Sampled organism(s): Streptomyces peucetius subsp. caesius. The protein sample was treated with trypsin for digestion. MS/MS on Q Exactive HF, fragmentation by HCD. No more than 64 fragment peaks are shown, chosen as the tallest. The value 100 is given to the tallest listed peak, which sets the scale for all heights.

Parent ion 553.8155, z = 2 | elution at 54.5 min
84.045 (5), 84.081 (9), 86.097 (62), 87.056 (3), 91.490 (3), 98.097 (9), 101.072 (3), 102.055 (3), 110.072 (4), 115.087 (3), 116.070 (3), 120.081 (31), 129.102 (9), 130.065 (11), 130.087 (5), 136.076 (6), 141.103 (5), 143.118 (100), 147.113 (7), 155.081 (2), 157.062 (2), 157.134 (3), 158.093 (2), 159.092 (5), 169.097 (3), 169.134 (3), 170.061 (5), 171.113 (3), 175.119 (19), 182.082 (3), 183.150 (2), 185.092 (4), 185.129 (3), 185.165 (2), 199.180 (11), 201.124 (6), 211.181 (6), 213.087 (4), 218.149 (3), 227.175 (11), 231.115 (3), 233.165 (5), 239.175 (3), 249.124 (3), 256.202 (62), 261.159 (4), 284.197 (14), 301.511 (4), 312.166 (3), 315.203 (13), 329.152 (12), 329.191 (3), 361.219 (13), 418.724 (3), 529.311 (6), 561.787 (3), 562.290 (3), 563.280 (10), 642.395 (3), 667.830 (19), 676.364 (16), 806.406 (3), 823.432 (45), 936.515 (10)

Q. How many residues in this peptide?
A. 9 residues long.

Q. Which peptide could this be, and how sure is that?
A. (cam)-LLFLSDSVR
Confidence: 0.85
Also possible: n/a

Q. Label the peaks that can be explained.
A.
175.119 → y1
361.219 → y3
563.280 → y5
676.364 → y6
823.432 → y7
936.515 → y8
171.113 → b1
284.197 → b2
158.093 → y1-NH3
806.406 → y7-NH3
143.118 → a1
256.202 → a2
201.124 → internal LS
233.165 → internal LF-CO
261.159 → internal LF
86.097 → imm(L/I)
120.081 → imm(F)

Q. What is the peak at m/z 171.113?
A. It is b1 at m/z 171.113: the first residue (L), charge 1+.

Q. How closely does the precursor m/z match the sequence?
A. By calculation the m/z is 553.8139, which means an error of +3.0 ppm.

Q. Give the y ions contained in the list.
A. y1, y3, y5, y6, y7 and y8.

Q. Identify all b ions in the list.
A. b1 and b2.